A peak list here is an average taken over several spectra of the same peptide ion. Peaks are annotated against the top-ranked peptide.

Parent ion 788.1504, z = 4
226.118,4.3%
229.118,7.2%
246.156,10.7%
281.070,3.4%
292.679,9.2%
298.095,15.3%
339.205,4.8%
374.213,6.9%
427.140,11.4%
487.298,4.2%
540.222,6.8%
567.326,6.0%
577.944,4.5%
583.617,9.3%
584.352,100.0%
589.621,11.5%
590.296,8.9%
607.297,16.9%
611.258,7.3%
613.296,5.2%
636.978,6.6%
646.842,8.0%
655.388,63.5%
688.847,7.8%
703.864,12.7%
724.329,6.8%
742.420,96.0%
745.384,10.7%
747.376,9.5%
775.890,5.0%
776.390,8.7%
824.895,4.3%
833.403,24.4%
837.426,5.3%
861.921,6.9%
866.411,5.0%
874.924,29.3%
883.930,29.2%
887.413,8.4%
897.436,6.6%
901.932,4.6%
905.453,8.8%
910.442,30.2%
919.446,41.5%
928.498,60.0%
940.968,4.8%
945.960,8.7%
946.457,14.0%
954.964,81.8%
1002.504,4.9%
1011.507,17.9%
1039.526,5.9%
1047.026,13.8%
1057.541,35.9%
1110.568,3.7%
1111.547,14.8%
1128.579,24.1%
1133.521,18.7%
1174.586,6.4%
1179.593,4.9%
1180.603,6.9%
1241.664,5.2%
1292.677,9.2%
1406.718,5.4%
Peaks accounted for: 246.16 [y2 +AR], 374.21 [y3 +Q], 487.30 [y4 +I], 584.35 [y5 +P], 292.68 [y5(2+)], 655.39 [y6 +A], 742.42 [y7 +S], 928.50 [y8 +W], 1057.54 [y9 +E], 1128.58 [y10 +A], 1241.66 [y11 +L], 298.10 [b2 +C(+57.02)H], 427.14 [b3 +E], 540.22 [b4 +L], 611.26 [b5 +A], 837.43 [b7 +LL], 1179.59 [b10 +RDA], 590.30 [b10(2+)], 1292.68 [b11 +L], 646.84 [b11(2+)], 1406.72 [b12 +N], 703.86 [b12(2+)], 747.38 [b13(2+) +S], 775.89 [b14(2+) +G], 833.40 [b15(2+) +D], 883.93 [b16(2+) +T], 589.62 [b16(3+)], 919.45 [b17(2+) +A], 613.30 [b17(3+)], 954.96 [b18(2+) +A], 636.98 [b18(3+)], 1011.51 [b19(2+) +L], 1047.03 [b20(2+) +A], 1111.55 [b21(2+) +E], 567.33 [y5-17], 1039.53 [y9-18], 1110.57 [y10-18], 824.90 [b15-17(2+)], 874.92 [b16-18(2+)], 910.44 [b17-18(2+)], 945.96 [b18-18(2+)], 946.46 [b18-17(2+)], 1002.50 [b19-18(2+)], 339.21 [int(PIQ)], 776.39 [b14(2+) M+1], 1180.60 [b10 M+1]
Candidates, best first:
1) C(+57.02)HELALLRDALNSGDTAALAEWSAPIQAR | 0.99
Modifications: carbamidomethylation on C1 | Theoretical neutral mass: 3148.5724 Da | Matched intensity: 86% | Cleavages seen: 23 of 28 | Order not fixed by the main ion series: C1-H2, R8-A10, A28-R29

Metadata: This sample is of Escherichia coli origin. Dissociation method: HCD.